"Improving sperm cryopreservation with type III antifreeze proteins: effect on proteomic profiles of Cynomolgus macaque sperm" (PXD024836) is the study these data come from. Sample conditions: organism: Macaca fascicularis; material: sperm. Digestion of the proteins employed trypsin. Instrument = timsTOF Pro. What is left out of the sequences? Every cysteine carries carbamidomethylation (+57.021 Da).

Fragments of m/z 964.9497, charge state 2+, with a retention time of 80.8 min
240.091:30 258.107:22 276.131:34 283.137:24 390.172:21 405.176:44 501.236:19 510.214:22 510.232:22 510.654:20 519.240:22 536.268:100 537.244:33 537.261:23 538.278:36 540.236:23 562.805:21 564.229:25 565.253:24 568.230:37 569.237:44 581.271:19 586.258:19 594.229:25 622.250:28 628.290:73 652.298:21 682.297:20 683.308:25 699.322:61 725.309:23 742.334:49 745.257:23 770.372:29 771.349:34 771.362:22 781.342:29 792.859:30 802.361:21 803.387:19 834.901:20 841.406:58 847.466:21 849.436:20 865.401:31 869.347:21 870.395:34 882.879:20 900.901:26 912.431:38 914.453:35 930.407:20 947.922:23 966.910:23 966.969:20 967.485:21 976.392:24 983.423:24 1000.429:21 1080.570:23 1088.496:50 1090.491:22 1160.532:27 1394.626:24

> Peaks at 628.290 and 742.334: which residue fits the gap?
Taking the difference yields 114.044, in agreement with asparagine (N), residue mass 114.043.

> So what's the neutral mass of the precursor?
1927.885 Da = 2 × (m/z − 1.00728).

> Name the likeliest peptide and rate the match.
* TNPSDINQFAAAYFQEL - 99%

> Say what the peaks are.
int(FQE) (405.176), int(AYFQ) (510.232), y4-NH3+ (519.240), y4+ (536.268), b6+ (628.290), b7-NH3+ (725.309), b7+ (742.334), y6+ (770.372), y7+ (841.406), b8+ (870.395), b9-NH3+ (1000.429), b10+ (1088.496)

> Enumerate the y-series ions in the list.
y4, y6 and y7.

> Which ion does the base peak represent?
m/z 536.268 is labelled y4+, which refers to the last 4 residues (FQEL), charge 1+.